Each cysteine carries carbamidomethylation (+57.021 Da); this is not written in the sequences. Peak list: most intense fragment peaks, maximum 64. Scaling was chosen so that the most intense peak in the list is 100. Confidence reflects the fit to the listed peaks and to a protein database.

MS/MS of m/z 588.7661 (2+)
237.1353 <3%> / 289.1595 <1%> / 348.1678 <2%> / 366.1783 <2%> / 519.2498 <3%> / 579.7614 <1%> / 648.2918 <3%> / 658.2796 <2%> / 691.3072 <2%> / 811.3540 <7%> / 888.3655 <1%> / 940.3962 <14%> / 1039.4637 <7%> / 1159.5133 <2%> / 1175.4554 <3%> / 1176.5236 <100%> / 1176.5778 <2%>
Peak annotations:
ion	m/z
y2 +NR	289.1595
y4 +TE	519.2498
y5 +E	648.2918
y6 +Y	811.3540
y7 +E	940.3962
y8 +V	1039.4637
b2 +HV	237.1353
b3 +E	366.1783
b5 +YE	658.2796
b7 +TE	888.3655
b3-H2O	348.1678
parent-H2O++	579.7614
parent	1176.5236
Top hit: HVEYETENR
Match probability: 99%
Other possibilities: none
Modified residues: none
Calculated monoisotopic mass: 1175.5207 Da
Matched intensity: 94%
Backbone bonds with an ion: 6 of 8
Termini: one end was not made by the enzyme
Order not shown by the fragments: T6-E7, N8-R9

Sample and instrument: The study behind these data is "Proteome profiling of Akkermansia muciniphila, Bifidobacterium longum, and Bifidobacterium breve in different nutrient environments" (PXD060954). Organism: Akkermansia muciniphila ATCC BAA-835. Sample conditions: strain: ATCC BAA-835; treatment: monoculture; medium: BHI base medium; material: cell pellet; time: 24 h. The enzyme used for digestion was trypsin. Instrument = timsTOF Pro.